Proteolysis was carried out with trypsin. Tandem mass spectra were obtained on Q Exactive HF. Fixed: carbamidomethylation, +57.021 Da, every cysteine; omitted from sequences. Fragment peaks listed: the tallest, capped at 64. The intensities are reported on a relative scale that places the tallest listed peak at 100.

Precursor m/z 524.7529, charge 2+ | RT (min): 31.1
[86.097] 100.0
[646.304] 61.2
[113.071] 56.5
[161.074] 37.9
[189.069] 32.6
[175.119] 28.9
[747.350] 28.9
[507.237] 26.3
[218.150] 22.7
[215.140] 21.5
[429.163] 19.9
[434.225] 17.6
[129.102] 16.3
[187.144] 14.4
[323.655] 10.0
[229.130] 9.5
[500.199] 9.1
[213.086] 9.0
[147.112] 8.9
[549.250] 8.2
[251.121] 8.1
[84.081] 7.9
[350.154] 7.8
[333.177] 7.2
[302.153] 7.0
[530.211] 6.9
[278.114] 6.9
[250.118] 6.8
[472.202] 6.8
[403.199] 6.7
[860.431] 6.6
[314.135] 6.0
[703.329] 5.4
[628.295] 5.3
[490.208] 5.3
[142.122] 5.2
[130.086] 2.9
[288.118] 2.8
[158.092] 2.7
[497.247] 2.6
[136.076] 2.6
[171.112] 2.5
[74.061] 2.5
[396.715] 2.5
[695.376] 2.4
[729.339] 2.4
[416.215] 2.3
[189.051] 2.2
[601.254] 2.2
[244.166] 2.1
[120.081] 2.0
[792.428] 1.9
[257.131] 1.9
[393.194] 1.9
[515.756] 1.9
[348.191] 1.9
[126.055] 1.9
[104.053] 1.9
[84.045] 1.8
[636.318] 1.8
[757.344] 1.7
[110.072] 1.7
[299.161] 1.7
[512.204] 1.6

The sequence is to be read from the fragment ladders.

The neutral mass is 1047.491 Da for the 2+ precursor at m/z 524.7529.

y-ion ladder, read starting at the C-terminus, from H2O plus a proton (19.018):
y1 147.112: +128.094 = K
y2 218.150: +71.038 = A
y3 333.177: +115.027 = D
y4 434.225: +101.048 = T
y5 549.250: +115.025 = D
y6 646.304: +97.054 = P
y7 747.350: +101.046 = T
y8 860.431: +113.081 = L/I
Delta mass, final y ion to intact peptide (MH+): 188.07 = a gap that could be G + M, or S + T

b ladder (N-terminus first), start = proton (1.007):
b2 189.069: +188.062 = a gap that could be G + M, or S + T
b3 302.153: +113.084 = L/I
b4 403.199: +101.046 = T

These singly charged ions give only part of the sequence: [188.062]LTPDTDAK. Mass does not tell L from I, so L stands for either.

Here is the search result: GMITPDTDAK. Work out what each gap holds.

188.062: GM, 188.062 by calculation
Its calculated mass is 1047.491 Da, and the precursor gives 1047.491.

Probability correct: 99%
Peaks accounted for: Imm-L/I at 86.097 | y6 at 646.304 | a2 at 161.074 | b2 at 189.069 | y7 at 747.350 | y2 at 218.150 | internal-IT at 215.140 | internal-PDTD at 429.163 | y4 at 434.225 | y1-H2O at 129.102 | internal-IT-CO at 187.144 | y6^2 at 323.655 | internal-PDTDA at 500.199 | internal-PD at 213.086 | y1 at 147.112 | y5 at 549.250 | Imm-K-NH3 at 84.081 | y3 at 333.177 | b3 at 302.153 | b4 at 403.199 | y8 at 860.431 | internal-TPD at 314.135 | y6-H2O at 628.295 | y1-NH3 at 130.086 | internal-TDA at 288.118 | Imm-T at 74.061 | y7-H2O at 729.339 | y4-H2O at 416.215 | Imm-M at 104.053